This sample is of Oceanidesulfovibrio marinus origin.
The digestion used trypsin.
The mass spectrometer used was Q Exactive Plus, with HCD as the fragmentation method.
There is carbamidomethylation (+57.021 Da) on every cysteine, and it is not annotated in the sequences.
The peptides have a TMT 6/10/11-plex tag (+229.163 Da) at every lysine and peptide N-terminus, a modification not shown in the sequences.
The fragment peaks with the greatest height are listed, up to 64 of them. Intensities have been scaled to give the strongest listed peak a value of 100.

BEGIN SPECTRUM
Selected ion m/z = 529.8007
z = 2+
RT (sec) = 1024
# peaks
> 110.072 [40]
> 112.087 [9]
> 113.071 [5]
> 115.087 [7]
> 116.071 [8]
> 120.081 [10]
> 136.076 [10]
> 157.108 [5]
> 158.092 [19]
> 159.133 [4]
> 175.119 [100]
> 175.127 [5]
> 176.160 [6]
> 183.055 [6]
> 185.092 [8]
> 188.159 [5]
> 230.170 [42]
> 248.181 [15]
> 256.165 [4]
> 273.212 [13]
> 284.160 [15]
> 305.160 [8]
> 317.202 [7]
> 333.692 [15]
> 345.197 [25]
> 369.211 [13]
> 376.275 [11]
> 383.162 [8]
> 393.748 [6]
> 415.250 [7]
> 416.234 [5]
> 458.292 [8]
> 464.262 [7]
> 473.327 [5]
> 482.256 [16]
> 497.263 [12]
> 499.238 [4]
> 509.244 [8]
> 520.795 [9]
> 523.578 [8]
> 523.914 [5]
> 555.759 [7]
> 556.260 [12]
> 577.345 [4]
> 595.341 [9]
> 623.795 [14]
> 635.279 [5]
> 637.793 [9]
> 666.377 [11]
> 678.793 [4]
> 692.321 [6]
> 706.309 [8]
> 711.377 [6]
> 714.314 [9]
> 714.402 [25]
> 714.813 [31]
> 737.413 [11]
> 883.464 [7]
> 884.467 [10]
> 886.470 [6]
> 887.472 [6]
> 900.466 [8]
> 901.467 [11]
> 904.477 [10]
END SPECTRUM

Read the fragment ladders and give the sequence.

The 2+ precursor ion, m/z 529.8007, has neutral mass 1057.587 Da.

y series, read from the C-terminus, beginning at water plus a proton (19.018):
y1 175.119: +156.101 = R
y? 464.262: +289.143 = a gap (residues unknown)
y? 577.345: +113.083 = L/I
y? 714.402: +137.057 = H
Last y ion to MH+: 344.19 = D with the terminal +229.16

Starting from a proton (1.007), the b series reads from the N-terminus:
b1 345.197: +344.190 = D with the terminal +229.16
b2 482.256: +137.059 = H
b3 595.341: +113.085 = L/I
b4 666.377: +71.036 = A
b5 737.413: +71.036 = A
Final b -> MH+ less water: 303.17 = a gap that may be F + R (this step gives no order)

Given the precursor mass, the b ion at 737.413 and the y ion at 175.119 break bonds that are 147.07 apart: F

DHIAAFR, calculated mass 1057.587 Da, is the peptide that was matched. The steps do not tell L from I, so the letters chosen there are not shown by the ladders.

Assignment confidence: 0.99
Assignments:
- H immonium, 110.07
- R-NH3 immonium, 112.09
- F immonium, 120.08
- y(1)-H2O, 157.11
- y(1)-NH3, 158.09
- y(1), 175.12
- whole tag, 230.17
- int. IAA, 256.17
- y(2)-NH3, 305.16
- a(1), 317.20
- b(4) 2+, 333.69
- b(1), 345.20
- b(5) 2+, 369.21
- y(4), 464.26
- b(2), 482.26
- p-H2O 2+, 520.80
- y(5), 577.35
- b(3), 595.34
- b(4), 666.38
- y(6), 714.40
- b(5), 737.41